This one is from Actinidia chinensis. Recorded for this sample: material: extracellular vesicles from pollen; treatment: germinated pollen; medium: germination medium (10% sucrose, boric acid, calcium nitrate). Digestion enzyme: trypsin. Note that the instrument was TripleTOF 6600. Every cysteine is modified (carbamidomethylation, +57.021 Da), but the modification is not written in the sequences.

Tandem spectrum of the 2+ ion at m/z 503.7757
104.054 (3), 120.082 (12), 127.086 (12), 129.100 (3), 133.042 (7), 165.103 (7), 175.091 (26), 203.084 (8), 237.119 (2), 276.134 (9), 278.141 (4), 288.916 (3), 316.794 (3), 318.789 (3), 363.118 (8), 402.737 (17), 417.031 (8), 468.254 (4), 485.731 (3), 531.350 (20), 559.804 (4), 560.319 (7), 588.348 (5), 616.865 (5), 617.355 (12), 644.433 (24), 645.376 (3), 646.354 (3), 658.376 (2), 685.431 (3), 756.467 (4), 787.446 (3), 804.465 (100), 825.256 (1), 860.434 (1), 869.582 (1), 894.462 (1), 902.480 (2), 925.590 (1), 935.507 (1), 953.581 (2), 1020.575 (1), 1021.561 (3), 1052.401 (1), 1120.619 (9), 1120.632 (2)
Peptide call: AMCLSALLK [secure, 99%]
Calculated monoisotopic mass: 1005.5351 Da; Precursor mass error: +1.7 ppm; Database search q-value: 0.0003; Order taken from the database: S5-L8
Peaks accounted for:
104.05 → Imm-M
133.04 → Imm-C(cam)
175.09 → a2
203.08 → b2
363.12 → b3
402.74 → y7++
468.25 → y8++
531.35 → y5
644.43 → y6
787.45 → y7-NH3
804.47 → y7
860.43 → b8
935.51 → y8